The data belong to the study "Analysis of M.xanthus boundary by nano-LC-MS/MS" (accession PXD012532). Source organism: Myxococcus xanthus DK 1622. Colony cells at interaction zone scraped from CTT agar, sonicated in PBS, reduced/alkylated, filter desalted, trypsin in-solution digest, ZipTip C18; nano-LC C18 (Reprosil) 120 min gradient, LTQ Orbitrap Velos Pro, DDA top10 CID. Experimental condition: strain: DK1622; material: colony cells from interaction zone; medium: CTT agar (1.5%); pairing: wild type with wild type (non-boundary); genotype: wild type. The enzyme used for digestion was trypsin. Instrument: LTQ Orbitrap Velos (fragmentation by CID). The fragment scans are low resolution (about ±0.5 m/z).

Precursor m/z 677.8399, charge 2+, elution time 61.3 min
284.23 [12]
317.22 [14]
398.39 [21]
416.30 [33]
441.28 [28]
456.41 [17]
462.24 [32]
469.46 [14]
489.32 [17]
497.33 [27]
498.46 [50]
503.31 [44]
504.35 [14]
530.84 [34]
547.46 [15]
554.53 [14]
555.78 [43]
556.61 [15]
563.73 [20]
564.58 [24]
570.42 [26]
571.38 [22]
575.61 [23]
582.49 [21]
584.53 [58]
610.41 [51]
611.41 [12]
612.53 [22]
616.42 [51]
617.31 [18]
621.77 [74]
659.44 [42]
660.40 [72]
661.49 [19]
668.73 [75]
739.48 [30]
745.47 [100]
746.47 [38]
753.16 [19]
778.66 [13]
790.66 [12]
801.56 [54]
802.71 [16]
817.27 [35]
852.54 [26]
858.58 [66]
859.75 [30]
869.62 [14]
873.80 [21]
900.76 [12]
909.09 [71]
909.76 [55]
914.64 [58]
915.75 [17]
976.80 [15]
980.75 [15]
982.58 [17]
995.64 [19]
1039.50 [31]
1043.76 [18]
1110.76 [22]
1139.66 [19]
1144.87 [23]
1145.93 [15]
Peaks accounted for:
317.22 → y3
503.31 → y5
616.42 → y6
745.47 → y7
858.58 → y8
995.64 → y9
498.46 → y9++
1110.76 → y10
612.53 → y11++
497.33 → b4
610.41 → b5
739.48 → b6
852.54 → b7
582.49 → a5
668.73 → precursor-H2O++
504.35 → y5 M+1
611.41 → b5 M+1
617.31 → y6 M+1
746.47 → y7 M+1
859.75 → y8 M+1
Possible sequences:
#1 MLDHLELGEAAR (very strong)
Modifications: none; Chemical formula: C57H95N17O19S; Calculated monoisotopic mass: 1353.6711 Da; From protein: Isocitrate dehydrogenase, NAD-dependent (MXAN_6337, Q1CYR1); Position in protein: 286-297; Measured neutral mass: 1353.665 Da; Order not fixed by the main ion series: G8-E9, A10-R12